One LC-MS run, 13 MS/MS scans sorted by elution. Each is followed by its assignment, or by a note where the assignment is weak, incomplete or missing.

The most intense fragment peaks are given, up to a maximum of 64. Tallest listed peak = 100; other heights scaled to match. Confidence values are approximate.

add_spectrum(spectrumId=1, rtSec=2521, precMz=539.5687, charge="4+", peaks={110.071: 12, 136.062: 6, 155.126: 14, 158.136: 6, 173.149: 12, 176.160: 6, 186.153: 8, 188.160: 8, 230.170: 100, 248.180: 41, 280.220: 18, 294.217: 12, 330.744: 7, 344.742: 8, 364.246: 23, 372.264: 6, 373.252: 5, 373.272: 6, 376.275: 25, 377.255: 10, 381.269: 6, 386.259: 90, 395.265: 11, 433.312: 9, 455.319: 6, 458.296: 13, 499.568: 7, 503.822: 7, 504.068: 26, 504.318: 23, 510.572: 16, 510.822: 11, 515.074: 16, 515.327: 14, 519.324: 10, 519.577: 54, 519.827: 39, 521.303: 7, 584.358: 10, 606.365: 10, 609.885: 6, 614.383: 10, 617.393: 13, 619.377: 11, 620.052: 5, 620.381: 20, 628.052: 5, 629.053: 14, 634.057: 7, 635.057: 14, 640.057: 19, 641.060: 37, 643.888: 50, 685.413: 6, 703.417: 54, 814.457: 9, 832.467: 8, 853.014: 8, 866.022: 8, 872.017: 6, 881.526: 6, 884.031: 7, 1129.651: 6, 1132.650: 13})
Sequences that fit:
1. (+229.16)-K(+229.16)TT(+79.97)PK(+229.16)EPTEK(+229.16)	probable, 90%
2. (+229.16)-K(+229.16)T(+79.97)TPK(+229.16)EPTEK(+229.16)	unlikely, 10%
Error: -0.7 ppm
Explained intensity: 39%
Interpreted peaks, taking the likeliest candidate:
| m/z | ion |
|---|---|
| 376.275 | y1 |
| 606.365 | y3 |
| 703.417 | y4 |
| 832.467 | y5 |
| 643.888 | y7 2+ |
| 294.217 | b1 2+ |
| 344.742 | b2 2+ |
| 685.413 | y4-H2O |
| 814.457 | y5-H2O |
| 386.259 | b3-H3PO4 2+ |
| 515.074 | precursor-H3PO4 4+ |
| 584.358 | int. PK(+229.16)E |
| 230.170 | whole tag |
| 515.327 | precursor-H3PO4 4+ 13C |

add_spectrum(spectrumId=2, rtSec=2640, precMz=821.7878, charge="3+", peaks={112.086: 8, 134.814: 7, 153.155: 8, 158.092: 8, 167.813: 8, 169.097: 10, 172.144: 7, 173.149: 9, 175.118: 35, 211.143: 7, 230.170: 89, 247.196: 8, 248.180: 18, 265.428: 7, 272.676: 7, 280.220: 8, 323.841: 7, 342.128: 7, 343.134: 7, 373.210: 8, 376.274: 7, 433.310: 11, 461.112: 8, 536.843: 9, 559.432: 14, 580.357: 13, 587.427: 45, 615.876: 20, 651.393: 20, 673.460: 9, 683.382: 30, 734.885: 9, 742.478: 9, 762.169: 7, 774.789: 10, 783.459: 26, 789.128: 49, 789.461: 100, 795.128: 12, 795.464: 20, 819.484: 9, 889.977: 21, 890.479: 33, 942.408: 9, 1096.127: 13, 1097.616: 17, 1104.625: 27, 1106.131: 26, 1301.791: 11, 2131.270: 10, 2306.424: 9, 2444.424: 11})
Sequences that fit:
1. (+229.16)-K(+229.16)PLTSSSAAPQRPIS(+79.97)TQR	possible, 60%
2. (+229.16)-K(+229.16)PLTSSSAAPQRPIST(+79.97)QR	unlikely, 30%
Interpreted peaks, taking the likeliest candidate:
| m/z | ion |
|---|---|
| 175.118 | y1 |
| 587.427 | b1 |
| 536.843 | b6 2+ |
| 580.357 | b7 2+ |
| 615.876 | b8 2+ |
| 1301.791 | b9 |
| 651.393 | b9 2+ |
| 158.092 | y1-NH3 |
| 683.382 | y6-H3PO4 |
| 889.977 | y17-H3PO4 2+ |
| 1096.127 | b17-H3PO4 2+ |
| 559.432 | a1 |
| 789.128 | precursor-H3PO4 3+ |
| 112.086 | Imm-R-NH3 |
| 230.170 | whole tag |
| 789.461 | precursor-H3PO4 3+ 13C |
| 890.479 | y17-H3PO4 2+ 13C |

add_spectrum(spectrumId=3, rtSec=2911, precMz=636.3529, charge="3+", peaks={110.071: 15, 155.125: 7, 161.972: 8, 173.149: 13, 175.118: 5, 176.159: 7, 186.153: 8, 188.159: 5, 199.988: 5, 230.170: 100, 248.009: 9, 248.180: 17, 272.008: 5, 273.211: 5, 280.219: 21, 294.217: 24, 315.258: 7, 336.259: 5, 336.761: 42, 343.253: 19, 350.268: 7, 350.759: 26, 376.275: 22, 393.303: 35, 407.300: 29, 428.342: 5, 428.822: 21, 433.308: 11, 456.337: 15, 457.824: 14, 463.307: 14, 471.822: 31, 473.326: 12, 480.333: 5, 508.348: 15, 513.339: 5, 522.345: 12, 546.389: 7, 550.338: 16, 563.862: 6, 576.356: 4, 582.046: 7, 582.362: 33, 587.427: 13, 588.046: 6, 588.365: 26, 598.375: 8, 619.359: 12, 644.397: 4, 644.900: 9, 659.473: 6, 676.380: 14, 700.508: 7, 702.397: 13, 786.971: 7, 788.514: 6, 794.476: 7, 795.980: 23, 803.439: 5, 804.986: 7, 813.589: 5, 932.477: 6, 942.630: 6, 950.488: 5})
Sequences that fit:
1. (+229.16)-K(+229.16)IIETM(+15.99)S(+79.97)SSK(+229.16)	likely, 80%
2. (+229.16)-K(+229.16)IIET(+79.97)M(+15.99)SSSK(+229.16)	unlikely, 10%
Interpreted peaks, taking the likeliest candidate:
| m/z | ion |
|---|---|
| 376.275 | y1 |
| 463.307 | y2 |
| 550.338 | y3 |
| 587.427 | b1 |
| 294.217 | b1 2+ |
| 700.508 | b2 |
| 350.759 | b2 2+ |
| 813.589 | b3 |
| 407.300 | b3 2+ |
| 942.630 | b4 |
| 471.822 | b4 2+ |
| 522.345 | b5 2+ |
| 619.359 | y4-H3PO4 |
| 513.339 | b5-H2O 2+ |
| 230.170 | whole tag |

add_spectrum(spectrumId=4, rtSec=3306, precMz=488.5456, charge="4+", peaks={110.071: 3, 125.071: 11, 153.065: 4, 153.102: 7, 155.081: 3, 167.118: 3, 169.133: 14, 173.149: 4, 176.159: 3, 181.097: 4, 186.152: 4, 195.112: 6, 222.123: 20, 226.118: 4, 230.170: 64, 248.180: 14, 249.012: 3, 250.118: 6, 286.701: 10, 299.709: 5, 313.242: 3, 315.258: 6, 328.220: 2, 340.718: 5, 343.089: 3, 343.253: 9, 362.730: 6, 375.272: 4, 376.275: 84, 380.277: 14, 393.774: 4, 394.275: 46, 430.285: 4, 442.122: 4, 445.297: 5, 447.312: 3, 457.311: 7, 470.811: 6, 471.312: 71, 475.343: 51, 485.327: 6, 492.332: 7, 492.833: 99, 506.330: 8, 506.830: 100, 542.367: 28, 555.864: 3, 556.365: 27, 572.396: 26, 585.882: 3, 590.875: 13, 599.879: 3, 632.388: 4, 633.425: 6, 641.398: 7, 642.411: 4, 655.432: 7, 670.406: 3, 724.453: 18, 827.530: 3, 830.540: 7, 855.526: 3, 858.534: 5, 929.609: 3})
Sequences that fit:
1. (+229.16)-ISK(+229.16)PGAVST(+79.97)PVK(+229.16)	probable, 85%
2. (+229.16)-ISK(+229.16)PGAVS(+79.97)TPVK(+229.16)	unlikely, 10%
Error: +0.5 ppm
Explained intensity: 59%
Interpreted peaks, taking the likeliest candidate:
| m/z | ion |
|---|---|
| 376.275 | y1 |
| 475.343 | y2 |
| 572.396 | y3 |
| 286.701 | y3 2+ |
| 343.253 | b1 |
| 430.285 | b2 |
| 394.275 | b3 2+ |
| 471.312 | b5 2+ |
| 506.830 | b6 2+ |
| 556.365 | b7 2+ |
| 599.879 | b8 2+ |
| 655.432 | y4-H3PO4 |
| 328.220 | y4-H3PO4 2+ |
| 590.875 | b8-H2O 2+ |
| 641.398 | b9-H3PO4 2+ |
| 315.258 | a1 |
| 155.081 | int. PG |
| 226.118 | int. PGA |
| 445.297 | int. SK(+229.16) |
| 230.170 | whole tag |

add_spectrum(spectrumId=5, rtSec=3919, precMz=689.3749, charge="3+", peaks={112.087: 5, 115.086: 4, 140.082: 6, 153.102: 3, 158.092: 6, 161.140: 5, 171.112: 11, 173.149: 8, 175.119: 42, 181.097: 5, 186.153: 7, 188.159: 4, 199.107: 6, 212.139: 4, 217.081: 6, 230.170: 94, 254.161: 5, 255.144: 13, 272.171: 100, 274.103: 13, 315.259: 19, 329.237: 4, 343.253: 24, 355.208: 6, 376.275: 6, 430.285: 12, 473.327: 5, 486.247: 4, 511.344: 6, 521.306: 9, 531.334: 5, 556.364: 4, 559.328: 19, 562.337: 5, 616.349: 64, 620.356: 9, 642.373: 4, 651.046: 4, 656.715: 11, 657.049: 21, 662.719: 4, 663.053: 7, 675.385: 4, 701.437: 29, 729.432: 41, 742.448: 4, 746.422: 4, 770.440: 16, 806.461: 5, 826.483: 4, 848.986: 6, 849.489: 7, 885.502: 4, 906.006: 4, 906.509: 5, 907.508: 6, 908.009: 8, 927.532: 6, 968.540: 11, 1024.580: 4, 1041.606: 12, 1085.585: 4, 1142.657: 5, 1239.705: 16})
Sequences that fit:
1. (+229.16)-ISEGLPTPTK(+229.16)MT(+79.97)PR	confident, 98%
Error: -1.0 ppm
Explained intensity: 81%
Interpreted peaks:
| m/z | ion |
|---|---|
| 175.119 | y1 |
| 272.171 | y2 |
| 343.253 | b1 |
| 430.285 | b2 |
| 559.328 | b3 |
| 616.349 | b4 |
| 729.432 | b5 |
| 826.483 | b6 |
| 927.532 | b7 |
| 1024.580 | b8 |
| 158.092 | y1-NH3 |
| 254.161 | y2-H2O |
| 255.144 | y2-NH3 |
| 355.208 | y3-H3PO4 |
| 486.247 | y4-H3PO4 |
| 1041.606 | y7-H3PO4 |
| 521.306 | y7-H3PO4 2+ |
| 1142.657 | y8-H3PO4 |
| 1239.705 | y9-H3PO4 |
| 620.356 | y9-H3PO4 2+ |
| 848.986 | b12-H3PO4 2+ |
| 315.259 | a1 |
| 531.334 | a3 |
| 701.437 | a5 |
| 656.715 | precursor-H3PO4 3+ |
| 171.112 | int. GL |
| 181.097 | int. PT-H2O |
| 199.107 | int. PT |
| 217.081 | int. SE |
| 274.103 | int. SEG |
| 556.364 | int. PTK(+229.16) |
| 885.502 | int. PTPTK(+229.16)M |
| 112.087 | Imm-R-NH3 |
| 230.170 | whole tag |
| 657.049 | precursor-H3PO4 3+ 13C |
| 849.489 | b12-H3PO4 2+ 13C |

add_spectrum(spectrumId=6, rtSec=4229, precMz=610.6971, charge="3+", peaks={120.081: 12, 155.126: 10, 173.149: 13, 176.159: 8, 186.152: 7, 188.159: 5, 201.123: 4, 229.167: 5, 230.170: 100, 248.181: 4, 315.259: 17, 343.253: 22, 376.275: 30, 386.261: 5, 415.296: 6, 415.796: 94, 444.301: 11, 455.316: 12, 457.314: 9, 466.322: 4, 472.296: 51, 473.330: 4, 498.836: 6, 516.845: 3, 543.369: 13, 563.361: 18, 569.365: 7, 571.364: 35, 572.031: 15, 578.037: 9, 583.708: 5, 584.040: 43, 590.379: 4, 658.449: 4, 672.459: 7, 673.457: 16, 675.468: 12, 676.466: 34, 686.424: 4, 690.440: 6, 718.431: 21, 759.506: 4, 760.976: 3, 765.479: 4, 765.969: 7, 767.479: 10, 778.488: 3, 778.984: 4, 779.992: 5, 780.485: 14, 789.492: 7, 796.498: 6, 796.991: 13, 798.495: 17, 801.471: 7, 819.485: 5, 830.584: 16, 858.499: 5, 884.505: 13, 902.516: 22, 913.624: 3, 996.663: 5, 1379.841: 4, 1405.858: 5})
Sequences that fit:
1. (+229.16)-LEVFTT(+79.97)PK(+229.16)K(+229.16)	confident, 98%
Error: +1.2 ppm
Explained intensity: 57%
Interpreted peaks:
| m/z | ion |
|---|---|
| 376.275 | y1 |
| 830.584 | y3 |
| 415.796 | y3 2+ |
| 343.253 | b1 |
| 472.296 | b2 |
| 571.364 | b3 |
| 718.431 | b4 |
| 819.485 | b5 |
| 913.624 | y4-H3PO4 |
| 457.314 | y4-H3PO4 2+ |
| 801.471 | b5-H2O |
| 902.516 | b6-H3PO4 |
| 315.259 | a1 |
| 444.301 | a2 |
| 543.369 | a3 |
| 690.440 | a4 |
| 578.037 | precursor-H3PO4 3+ |
| 455.316 | int. PK(+229.16) |
| 120.081 | Imm-F |
| 230.170 | whole tag |

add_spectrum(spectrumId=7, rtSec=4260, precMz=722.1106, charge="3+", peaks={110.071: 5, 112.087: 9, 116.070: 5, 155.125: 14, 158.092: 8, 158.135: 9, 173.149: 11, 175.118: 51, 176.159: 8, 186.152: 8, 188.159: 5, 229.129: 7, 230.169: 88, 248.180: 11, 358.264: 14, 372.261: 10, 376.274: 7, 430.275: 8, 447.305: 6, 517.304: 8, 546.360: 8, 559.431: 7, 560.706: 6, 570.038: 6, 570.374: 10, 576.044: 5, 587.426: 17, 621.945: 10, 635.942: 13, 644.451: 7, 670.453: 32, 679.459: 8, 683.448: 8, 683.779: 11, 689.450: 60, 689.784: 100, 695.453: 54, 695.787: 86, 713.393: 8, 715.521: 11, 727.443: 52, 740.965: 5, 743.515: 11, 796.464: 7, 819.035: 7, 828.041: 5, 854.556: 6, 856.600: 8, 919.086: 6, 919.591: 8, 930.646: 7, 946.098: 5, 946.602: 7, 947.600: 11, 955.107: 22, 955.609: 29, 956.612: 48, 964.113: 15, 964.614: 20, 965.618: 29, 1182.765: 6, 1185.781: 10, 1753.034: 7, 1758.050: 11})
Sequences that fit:
1. (+229.16)-K(+229.16)GVLGK(+229.16)S(+79.97)PLSALAR	confident, 99%
Error: -0.6 ppm
Explained intensity: 48%
Interpreted peaks:
| m/z | ion |
|---|---|
| 175.118 | y1 |
| 430.275 | y4 |
| 517.304 | y5 |
| 727.443 | y7 |
| 587.426 | b1 |
| 644.451 | b2 |
| 743.515 | b3 |
| 372.261 | b3 2+ |
| 856.600 | b4 |
| 635.942 | b6 2+ |
| 158.092 | y1-NH3 |
| 229.129 | y2-NH3 |
| 796.464 | y8-H3PO4 |
| 670.453 | b7-H3PO4 2+ |
| 819.035 | b10-H3PO4 2+ |
| 854.556 | b11-H3PO4 2+ |
| 559.431 | a1 |
| 715.521 | a3 |
| 689.450 | precursor-H3PO4 3+ |
| 112.087 | Imm-R-NH3 |
| 230.169 | whole tag |
| 689.784 | precursor-H3PO4 3+ 13C |

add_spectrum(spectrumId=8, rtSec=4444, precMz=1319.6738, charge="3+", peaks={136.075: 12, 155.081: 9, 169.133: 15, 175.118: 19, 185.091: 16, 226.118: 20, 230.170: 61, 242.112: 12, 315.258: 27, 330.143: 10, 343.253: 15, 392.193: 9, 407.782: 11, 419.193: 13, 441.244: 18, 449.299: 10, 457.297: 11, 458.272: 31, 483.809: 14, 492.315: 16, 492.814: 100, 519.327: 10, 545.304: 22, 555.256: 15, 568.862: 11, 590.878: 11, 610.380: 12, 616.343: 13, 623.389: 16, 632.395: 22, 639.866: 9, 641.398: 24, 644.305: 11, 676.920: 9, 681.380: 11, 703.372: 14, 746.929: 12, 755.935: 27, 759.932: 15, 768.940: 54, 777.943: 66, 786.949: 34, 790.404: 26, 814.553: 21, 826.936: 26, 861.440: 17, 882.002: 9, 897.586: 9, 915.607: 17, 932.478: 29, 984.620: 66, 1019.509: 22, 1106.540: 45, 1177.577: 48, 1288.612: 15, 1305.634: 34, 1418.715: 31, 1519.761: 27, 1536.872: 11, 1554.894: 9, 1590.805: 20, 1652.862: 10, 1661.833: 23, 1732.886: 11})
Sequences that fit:
1. (+229.16)-INK(+229.16)TS(+79.97)PVTASDPAGPSYAAATLQASSAASSASPVSR	possible, 50%
2. (+229.16)-INK(+229.16)T(+79.97)SPVTASDPAGPSYAAATLQASSAASSASPVSR	possible, 45%
Interpreted peaks, taking the likeliest candidate:
| m/z | ion |
|---|---|
| 175.118 | y1 |
| 458.272 | y4 |
| 545.304 | y5 |
| 616.343 | y6 |
| 703.372 | y7 |
| 790.404 | y8 |
| 861.440 | y9 |
| 932.478 | y10 |
| 1019.509 | y11 |
| 1106.540 | y12 |
| 1177.577 | y13 |
| 1305.634 | y14 |
| 1418.715 | y15 |
| 1519.761 | y16 |
| 1590.805 | y17 |
| 1661.833 | y18 |
| 1732.886 | y19 |
| 343.253 | b1 |
| 457.297 | b2 |
| 814.553 | b3 |
| 407.782 | b3 2+ |
| 915.607 | b4 |
| 639.866 | b7 2+ |
| 1652.862 | b11 |
| 826.936 | b11 2+ |
| 441.244 | y4-NH3 |
| 1288.612 | y14-NH3 |
| 897.586 | b4-H2O |
| 449.299 | b4-H2O 2+ |
| 984.620 | b5-H3PO4 |
| 492.814 | b5-H3PO4 2+ |
| 590.878 | b7-H3PO4 2+ |
| 641.398 | b8-H3PO4 2+ |
| 681.380 | b8-H2O 2+ |
| 676.920 | b9-H3PO4 2+ |
| 1554.894 | b11-H3PO4 |
| 777.943 | b11-H3PO4 2+ |
| 315.258 | a1 |
| 155.081 | int. GP |
| 185.091 | int. PS |
| 226.118 | int. PAG |
| 242.112 | int. GPS |
| 419.193 | int. PSYA |
| 136.075 | Imm-Y |
| 230.170 | whole tag |

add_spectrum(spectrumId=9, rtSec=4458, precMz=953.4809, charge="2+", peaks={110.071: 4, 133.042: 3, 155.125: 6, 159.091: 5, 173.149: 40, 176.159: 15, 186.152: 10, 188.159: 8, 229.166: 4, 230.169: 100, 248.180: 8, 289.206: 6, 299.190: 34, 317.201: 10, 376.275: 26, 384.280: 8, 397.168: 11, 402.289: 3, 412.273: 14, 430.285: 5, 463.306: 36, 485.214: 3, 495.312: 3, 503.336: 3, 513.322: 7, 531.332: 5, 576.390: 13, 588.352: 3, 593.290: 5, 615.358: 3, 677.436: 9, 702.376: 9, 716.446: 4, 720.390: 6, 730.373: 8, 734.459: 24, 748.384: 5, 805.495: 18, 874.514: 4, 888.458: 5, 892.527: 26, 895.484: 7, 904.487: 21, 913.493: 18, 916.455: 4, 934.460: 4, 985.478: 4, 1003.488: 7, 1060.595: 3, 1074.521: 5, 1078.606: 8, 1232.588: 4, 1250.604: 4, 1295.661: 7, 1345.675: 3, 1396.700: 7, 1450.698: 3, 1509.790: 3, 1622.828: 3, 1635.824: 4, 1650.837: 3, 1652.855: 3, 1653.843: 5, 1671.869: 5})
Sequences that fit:
1. (+229.16)-S(+79.97)LTGC(+57.02)WSAGTISK(+229.16)	probable, 95%
Error: -0.0 ppm
Explained intensity: 59%
Interpreted peaks:
| m/z | ion |
|---|---|
| 376.275 | y1 |
| 463.306 | y2 |
| 576.390 | y3 |
| 677.436 | y4 |
| 734.459 | y5 |
| 805.495 | y6 |
| 892.527 | y7 |
| 1078.606 | y8 |
| 1295.661 | y10 |
| 1396.700 | y11 |
| 1509.790 | y12 |
| 397.168 | b1 |
| 716.446 | y5-H2O |
| 874.514 | y7-H2O |
| 1060.595 | y8-H2O |
| 412.273 | b2-H3PO4 |
| 513.322 | b3-H3PO4 |
| 593.290 | b3-H2O |
| 730.373 | b5-H3PO4 |
| 916.455 | b6-H3PO4 |
| 1003.488 | b7-H3PO4 |
| 1074.521 | b8-H3PO4 |
| 1232.588 | b10-H3PO4 |
| 1345.675 | b11-H3PO4 |
| 904.487 | precursor-H3PO4 2+ |
| 133.042 | Imm-C(cam) |
| 159.091 | Imm-W |
| 230.169 | whole tag |

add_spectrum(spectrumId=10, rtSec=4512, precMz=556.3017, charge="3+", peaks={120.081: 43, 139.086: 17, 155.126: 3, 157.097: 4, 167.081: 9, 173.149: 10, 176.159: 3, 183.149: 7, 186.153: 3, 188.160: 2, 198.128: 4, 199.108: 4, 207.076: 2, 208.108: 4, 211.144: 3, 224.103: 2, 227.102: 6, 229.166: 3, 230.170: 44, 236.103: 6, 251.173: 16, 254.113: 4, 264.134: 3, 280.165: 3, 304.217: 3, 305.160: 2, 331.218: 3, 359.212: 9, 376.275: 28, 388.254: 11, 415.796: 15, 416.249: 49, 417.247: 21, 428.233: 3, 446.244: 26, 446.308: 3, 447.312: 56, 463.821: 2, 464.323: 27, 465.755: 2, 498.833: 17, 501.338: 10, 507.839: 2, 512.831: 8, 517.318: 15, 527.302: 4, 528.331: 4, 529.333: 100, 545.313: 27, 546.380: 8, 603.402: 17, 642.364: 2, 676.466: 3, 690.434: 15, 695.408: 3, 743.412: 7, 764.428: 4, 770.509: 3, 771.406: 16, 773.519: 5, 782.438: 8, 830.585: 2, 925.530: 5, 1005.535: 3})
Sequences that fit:
1. (+229.16)-WLPSS(+79.97)PSGVAK(+229.16)	likely, 75%
2. (+229.16)-WLPS(+79.97)SPSGVAK(+229.16)	unlikely, 25%
Interpreted peaks, taking the likeliest candidate:
| m/z | ion |
|---|---|
| 376.275 | y1 |
| 447.312 | y2 |
| 546.380 | y3 |
| 603.402 | y4 |
| 690.434 | y5 |
| 416.249 | b1 |
| 529.333 | b2 |
| 695.408 | b4-H2O |
| 782.438 | b5-H3PO4 |
| 388.254 | a1 |
| 501.338 | a2 |
| 157.097 | int. GV |
| 183.149 | int. LP-CO |
| 211.144 | int. LP |
| 230.170 | whole tag |

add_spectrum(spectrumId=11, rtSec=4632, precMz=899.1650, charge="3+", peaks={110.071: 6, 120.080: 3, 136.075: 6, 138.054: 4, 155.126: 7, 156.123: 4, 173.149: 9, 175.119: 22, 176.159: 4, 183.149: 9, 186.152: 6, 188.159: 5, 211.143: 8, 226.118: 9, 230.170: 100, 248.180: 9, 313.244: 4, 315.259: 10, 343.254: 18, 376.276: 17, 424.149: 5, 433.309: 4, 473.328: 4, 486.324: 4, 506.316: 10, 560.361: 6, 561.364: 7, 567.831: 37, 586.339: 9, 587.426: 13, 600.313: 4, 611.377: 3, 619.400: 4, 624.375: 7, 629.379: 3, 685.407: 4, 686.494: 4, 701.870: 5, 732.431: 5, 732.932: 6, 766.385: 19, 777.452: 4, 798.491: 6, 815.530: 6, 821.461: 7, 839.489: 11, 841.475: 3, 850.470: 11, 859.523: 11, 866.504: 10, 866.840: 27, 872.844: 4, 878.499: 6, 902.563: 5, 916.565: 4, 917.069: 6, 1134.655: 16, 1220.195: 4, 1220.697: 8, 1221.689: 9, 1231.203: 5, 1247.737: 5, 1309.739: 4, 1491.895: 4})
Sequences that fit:
1. (+229.16)-K(+229.16)VEGFDLVQK(+229.16)PS(+79.97)YYVR	confident, 99%
Error: -0.9 ppm
Explained intensity: 50%
Interpreted peaks:
| m/z | ion |
|---|---|
| 175.119 | y1 |
| 600.313 | y4 |
| 587.426 | b1 |
| 686.494 | b2 |
| 815.530 | b3 |
| 1134.655 | b6 |
| 567.831 | b6 2+ |
| 1247.737 | b7 |
| 624.375 | b7 2+ |
| 916.565 | b10 2+ |
| 766.385 | y6-H3PO4 |
| 732.431 | y10-H3PO4 2+ |
| 866.504 | precursor-H3PO4 3+ |
| 120.080 | Imm-F |
| 136.075 | Imm-Y |
| 230.170 | whole tag |
| 732.932 | y10-H3PO4 2+ 13C |
| 866.840 | precursor-H3PO4 3+ 13C |
| 917.069 | b10 2+ 13C |

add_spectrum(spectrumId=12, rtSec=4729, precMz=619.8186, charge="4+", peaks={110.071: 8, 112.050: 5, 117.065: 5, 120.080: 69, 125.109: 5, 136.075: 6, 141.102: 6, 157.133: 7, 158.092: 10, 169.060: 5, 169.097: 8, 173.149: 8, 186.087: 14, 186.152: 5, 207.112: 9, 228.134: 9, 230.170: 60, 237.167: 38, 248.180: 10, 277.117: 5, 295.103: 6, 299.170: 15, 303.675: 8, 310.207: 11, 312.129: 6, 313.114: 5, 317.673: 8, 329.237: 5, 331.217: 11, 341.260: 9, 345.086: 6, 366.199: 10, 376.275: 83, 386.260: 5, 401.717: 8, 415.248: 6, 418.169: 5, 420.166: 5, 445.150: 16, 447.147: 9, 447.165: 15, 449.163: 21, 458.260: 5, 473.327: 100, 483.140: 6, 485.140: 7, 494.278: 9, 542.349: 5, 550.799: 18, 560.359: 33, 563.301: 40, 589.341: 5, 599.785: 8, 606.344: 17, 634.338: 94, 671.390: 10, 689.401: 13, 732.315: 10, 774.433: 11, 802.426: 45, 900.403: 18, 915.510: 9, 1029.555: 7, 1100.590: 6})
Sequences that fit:
1. (+229.16)-TYS(+79.97)APAINAIQGGSFESPK(+229.16)	confident, 99%
Error: +0.0 ppm
Explained intensity: 70%
Interpreted peaks:
| m/z | ion |
|---|---|
| 376.275 | y1 |
| 473.327 | y2 |
| 237.167 | y2 2+ |
| 560.359 | y3 |
| 689.401 | y4 |
| 331.217 | b1 |
| 494.278 | b2 |
| 732.315 | b4 |
| 900.403 | b6 |
| 542.349 | y3-H2O |
| 671.390 | y4-H2O |
| 563.301 | b3-H3PO4 |
| 634.338 | b4-H3PO4 |
| 802.426 | b6-H3PO4 |
| 915.510 | b7-H3PO4 |
| 1029.555 | b8-H3PO4 |
| 1100.590 | b9-H3PO4 |
| 141.102 | int. AP-CO |
| 158.092 | int. NA-CO |
| 169.097 | int. AP |
| 186.087 | int. NA |
| 228.134 | int. IN |
| 277.117 | int. FE |
| 299.170 | int. AIN |
| 120.080 | Imm-F |
| 136.075 | Imm-Y |
| 230.170 | whole tag |

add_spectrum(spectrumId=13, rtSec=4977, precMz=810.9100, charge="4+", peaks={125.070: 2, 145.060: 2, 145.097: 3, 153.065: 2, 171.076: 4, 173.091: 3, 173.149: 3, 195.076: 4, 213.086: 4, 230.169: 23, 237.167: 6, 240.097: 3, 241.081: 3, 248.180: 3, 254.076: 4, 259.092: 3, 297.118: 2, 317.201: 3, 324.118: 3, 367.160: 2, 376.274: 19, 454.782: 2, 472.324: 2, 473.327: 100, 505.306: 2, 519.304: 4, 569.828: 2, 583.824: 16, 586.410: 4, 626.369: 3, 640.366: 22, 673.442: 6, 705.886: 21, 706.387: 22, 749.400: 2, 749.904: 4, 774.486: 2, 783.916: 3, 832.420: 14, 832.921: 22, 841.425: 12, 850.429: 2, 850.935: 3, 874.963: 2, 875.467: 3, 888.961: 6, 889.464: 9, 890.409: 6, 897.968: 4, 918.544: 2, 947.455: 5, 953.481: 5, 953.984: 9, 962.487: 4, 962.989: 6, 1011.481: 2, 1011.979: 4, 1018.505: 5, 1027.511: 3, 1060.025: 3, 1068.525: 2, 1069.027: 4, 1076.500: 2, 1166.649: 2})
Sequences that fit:
1. (+229.16)-SFSK(+229.16)EELMSS(+79.97)DLEETAGSTSIPK(+229.16)	likely, 80%
2. (+229.16)-SFSK(+229.16)EELMS(+79.97)SDLEETAGSTSIPK(+229.16)	unlikely, 15%
Interpreted peaks, taking the likeliest candidate:
| m/z | ion |
|---|---|
| 376.274 | y1 |
| 473.327 | y2 |
| 237.167 | y2 2+ |
| 586.410 | y3 |
| 673.442 | y4 |
| 774.486 | y5 |
| 918.544 | y7 |
| 317.201 | b1 |
| 454.782 | b4 2+ |
| 519.304 | b5 2+ |
| 1166.649 | b6 |
| 583.824 | b6 2+ |
| 640.366 | b7 2+ |
| 705.886 | b8 2+ |
| 749.400 | b9 2+ |
| 890.409 | b11 2+ |
| 1011.481 | b13 2+ |
| 783.916 | b10-H3PO4 2+ |
| 841.425 | b11-H3PO4 2+ |
| 897.968 | b12-H3PO4 2+ |
| 962.487 | b13-H3PO4 2+ |
| 145.060 | int. GS |
| 145.097 | int. TA-CO |
| 173.091 | int. TA |
| 241.081 | int. EE-H2O |
| 259.092 | int. EE |
| 230.169 | whole tag |
| 706.387 | b8 2+ 13C |
| 749.904 | b9 2+ 13C |
| 962.989 | b13-H3PO4 2+ 13C |
| 1011.979 | b13 2+ 13C |

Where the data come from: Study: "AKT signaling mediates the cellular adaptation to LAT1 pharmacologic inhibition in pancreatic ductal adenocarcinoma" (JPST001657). Sample organism: Homo sapiens. Enzyme: trypsin. MS used: Q Exactive.